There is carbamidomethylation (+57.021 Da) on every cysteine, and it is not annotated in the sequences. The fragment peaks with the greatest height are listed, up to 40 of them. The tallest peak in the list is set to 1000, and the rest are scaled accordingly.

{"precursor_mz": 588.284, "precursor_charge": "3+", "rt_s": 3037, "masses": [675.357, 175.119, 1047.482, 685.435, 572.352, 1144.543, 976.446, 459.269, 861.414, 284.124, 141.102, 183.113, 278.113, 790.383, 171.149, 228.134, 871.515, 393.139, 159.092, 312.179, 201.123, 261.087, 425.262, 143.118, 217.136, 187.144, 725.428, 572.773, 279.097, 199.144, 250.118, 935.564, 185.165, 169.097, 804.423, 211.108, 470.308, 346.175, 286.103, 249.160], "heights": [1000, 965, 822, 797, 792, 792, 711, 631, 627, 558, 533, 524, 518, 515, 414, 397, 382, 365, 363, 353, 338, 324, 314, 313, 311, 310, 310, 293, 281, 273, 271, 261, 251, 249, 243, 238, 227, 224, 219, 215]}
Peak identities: 175.12 y(1)+, 312.18 y(2)+, 425.26 y(3)+, 675.36 y(5)+, 790.38 y(6)+, 861.41 y(7)+, 976.45 y(8)+, 1047.48 y(9)+, 1144.54 y(10)+, 572.77 y(10)++, 228.13 b(2)+, 211.11 b(2)-NH3+, 141.10 int(PA-CO), 169.10 int(PA), 250.12 int(NY-CO), 278.11 int(NY), 279.10 int(YD), 284.12 int(PAD), 393.14 int(NYD)
First choice: INYDLPADADSYLHR
Match probability: 0.99
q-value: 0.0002 | From protein: ATP-dependent RNA helicase SUB2 (MMYC01_210249, A0A175VPT9) | Taxon: Madurella mycetomatis | Neutral mass: 1761.830 Da | Cleavage: one end was not made by the enzyme | Residues the ladder does not order: I1-N2, Y3-L5, S11-Y12

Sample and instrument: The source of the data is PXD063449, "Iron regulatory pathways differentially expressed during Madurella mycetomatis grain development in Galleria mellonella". The sample was obtained from Madurella mycetomatis. Conditions of this sample: strain: MM55; material: mycelia; treatment: iron limitation; time: 7 days; medium: iron-deplete yeast nitrogen base with glucose and glutamine, pH 6.5; extract: SDS lysate, FASP tryptic digest. The peptides result from digestion with trypsin. Which instrument and fragmentation? Q Exactive and HCD.